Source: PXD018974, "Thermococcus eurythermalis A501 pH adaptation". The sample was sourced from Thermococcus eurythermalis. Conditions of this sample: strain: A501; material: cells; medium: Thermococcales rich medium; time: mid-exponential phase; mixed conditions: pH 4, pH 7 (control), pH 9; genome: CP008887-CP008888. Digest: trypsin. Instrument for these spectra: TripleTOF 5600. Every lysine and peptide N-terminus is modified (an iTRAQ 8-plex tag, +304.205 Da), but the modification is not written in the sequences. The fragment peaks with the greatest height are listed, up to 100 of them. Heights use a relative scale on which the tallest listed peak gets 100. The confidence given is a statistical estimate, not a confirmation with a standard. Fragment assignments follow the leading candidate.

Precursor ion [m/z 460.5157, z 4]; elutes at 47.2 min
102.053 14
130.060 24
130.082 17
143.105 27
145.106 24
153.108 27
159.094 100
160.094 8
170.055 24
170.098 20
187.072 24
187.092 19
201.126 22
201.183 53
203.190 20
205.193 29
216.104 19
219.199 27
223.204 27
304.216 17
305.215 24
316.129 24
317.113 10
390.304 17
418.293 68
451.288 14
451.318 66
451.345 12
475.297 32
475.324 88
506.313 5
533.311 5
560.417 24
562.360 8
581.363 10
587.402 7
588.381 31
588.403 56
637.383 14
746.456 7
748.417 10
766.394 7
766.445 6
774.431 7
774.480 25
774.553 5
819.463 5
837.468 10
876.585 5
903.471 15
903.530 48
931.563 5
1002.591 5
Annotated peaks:
mz,ion
451.318,y1 +K
637.383,y3 +GE
766.445,y4 +E
837.468,y5 +A
418.293,b1 +L
475.324,b2 +G
588.403,b3 +L
774.480,b4 +W
903.530,b5 +E
1002.591,b6 +V
562.360,y2-H2O
748.417,y4-H2O
819.463,y5-H2O
390.304,a1
560.417,a3
187.072,int EG
316.129,int WE
102.053,immonium E
159.094,immonium W
305.215,intact tag
160.094,immonium W+i
Best match: LGLWEVAEGEK
Est. probability: 99%
Elemental formula: C70[13C]14H135N19[15N]2O24; Theoretical neutral mass: 1838.0399 Da; Explained intensity: 53%; Source protein: CRISPR-associated protein (TEU_06660, A0A097QU69); Neutral mass: 1838.034 Da